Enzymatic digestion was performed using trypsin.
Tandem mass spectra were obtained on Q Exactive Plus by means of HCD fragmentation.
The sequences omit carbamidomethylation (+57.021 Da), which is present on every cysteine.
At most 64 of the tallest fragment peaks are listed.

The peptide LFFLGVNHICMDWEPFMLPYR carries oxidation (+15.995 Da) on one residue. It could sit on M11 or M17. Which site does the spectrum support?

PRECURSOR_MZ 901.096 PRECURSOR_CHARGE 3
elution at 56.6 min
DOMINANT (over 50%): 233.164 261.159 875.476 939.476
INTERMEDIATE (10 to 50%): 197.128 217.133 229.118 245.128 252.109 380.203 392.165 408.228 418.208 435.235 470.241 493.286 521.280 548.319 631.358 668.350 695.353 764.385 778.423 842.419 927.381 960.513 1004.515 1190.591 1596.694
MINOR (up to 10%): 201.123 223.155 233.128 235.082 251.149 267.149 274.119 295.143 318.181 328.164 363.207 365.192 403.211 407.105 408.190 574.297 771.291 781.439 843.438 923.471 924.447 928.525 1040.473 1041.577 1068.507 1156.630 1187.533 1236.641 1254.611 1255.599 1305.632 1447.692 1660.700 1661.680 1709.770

LFFLGVNHICMDWEPFM(+15.99)LPYR, with M17 as the site. When tested against y7++ at 470.241, y5 at 695.353 and y7 at 939.476, the placement at M17 holds and the placement at M11 does not.

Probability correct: 99%
What each peak is: {"internal PF-CO": 217.133, "internal HI-CO": 223.155, "a2": 233.164, "internal PF": 245.128, "internal HI": 251.149, "internal NH": 252.109, "b2": 261.159, "internal FF-CO": 267.149, "internal FF": 295.143, "internal FLG": 318.181, "internal NHI": 365.192, "internal PFM(+15.99)": 392.165, "internal CMD": 407.105, "b3": 408.228, "y3-NH3": 418.208, "y3": 435.235, "y7++": 470.241, "y4": 548.319, "y5-CH4SO": 631.358, "y5": 695.353, "y6-CH4SO": 778.423, "y6": 842.419, "y7-CH4SO": 875.476, "y7": 939.476, "y8-CH4SO": 1004.515, "b9": 1041.577, "y8": 1068.507, "y9-CH4SO": 1190.591, "y9": 1254.611, "y10-CH4SO": 1305.632, "b12": 1447.692, "y12-CH4SO": 1596.694, "y12": 1660.700, "y13-CH4SO": 1709.770}